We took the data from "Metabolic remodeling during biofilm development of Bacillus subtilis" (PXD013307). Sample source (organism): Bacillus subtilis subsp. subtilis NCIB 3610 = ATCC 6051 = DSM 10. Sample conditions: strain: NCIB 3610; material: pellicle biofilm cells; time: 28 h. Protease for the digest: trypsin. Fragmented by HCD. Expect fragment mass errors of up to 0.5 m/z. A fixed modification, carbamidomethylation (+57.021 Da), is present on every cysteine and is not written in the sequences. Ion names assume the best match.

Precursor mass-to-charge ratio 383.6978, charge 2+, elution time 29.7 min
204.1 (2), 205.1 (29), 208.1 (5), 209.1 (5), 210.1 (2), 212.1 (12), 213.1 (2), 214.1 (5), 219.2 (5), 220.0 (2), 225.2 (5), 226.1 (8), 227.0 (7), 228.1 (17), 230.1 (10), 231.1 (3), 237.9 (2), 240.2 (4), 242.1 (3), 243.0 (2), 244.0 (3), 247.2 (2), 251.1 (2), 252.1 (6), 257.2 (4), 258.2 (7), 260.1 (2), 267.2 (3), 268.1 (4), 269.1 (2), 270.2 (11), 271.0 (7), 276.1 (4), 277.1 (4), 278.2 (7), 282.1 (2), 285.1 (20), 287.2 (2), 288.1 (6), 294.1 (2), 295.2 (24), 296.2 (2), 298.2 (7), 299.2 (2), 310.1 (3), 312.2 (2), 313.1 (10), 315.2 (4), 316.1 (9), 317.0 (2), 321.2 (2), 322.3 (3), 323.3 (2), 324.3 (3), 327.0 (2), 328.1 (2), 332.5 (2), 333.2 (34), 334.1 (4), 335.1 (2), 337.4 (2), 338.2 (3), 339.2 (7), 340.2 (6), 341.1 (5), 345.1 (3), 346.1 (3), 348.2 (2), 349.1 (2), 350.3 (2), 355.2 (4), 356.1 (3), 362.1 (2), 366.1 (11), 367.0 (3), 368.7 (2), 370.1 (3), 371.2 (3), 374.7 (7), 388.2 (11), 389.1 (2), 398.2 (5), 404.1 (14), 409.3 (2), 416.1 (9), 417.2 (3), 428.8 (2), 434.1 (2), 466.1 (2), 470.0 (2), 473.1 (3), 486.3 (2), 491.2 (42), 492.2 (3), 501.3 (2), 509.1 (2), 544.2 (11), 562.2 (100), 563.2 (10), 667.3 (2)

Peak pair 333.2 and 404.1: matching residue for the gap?
The difference is 70.9, which corresponds to alanine (A), residue mass 71.0.

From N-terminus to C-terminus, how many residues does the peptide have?
Residue count: 7.

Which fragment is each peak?
  333.2 y2
  404.1 y3
  491.2 y4
  562.2 y5
  205.1 b2
  276.1 b3
  434.1 b5
  316.1 y2-NH3
  473.1 y4-H2O
  544.2 y5-H2O
  345.1 b4-H2O
  416.1 b5-H2O
  417.2 b5-H2O iso1
  492.2 y4 iso1
  563.2 y5 iso1

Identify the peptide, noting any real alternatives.
GFASAWK (confidence 99%)

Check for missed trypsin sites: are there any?
Missed sites: 0.